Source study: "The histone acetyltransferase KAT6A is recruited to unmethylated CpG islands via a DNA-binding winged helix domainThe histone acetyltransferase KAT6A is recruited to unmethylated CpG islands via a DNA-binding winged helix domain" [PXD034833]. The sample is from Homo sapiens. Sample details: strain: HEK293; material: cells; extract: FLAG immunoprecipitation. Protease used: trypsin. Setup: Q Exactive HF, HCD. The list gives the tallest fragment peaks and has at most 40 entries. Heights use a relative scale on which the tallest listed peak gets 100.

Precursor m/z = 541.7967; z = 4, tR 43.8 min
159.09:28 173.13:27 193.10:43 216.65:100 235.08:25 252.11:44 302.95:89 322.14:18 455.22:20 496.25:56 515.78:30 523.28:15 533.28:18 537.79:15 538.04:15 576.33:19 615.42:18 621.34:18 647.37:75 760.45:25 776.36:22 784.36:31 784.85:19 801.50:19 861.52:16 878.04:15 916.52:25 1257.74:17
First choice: NHGKLDNKQNVDWNKLIK [about even]
Precursor neutral mass: 2163.158 Da
What each peak is:
159.09 28 imm W
173.13 27 ?
193.10 43 ?
216.65 100 ?
235.08 25 b2-NH3
252.11 44 b2
302.95 89 ?
322.14 18 ?
455.22 20 b12^3+
496.25 56 ?
515.78 30 ?
523.28 15 ?
533.28 18 b5-NH3
537.79 15 ?
538.04 15 ?
576.33 19 ?
615.42 18 y5
621.34 18 ?
647.37 75 ?
760.45 25 ?
776.36 22 ?
784.36 31 ?
784.85 19 ?
801.50 19 y6
861.52 16 ?
878.04 15 ?
916.52 25 y7
1257.74 17 ?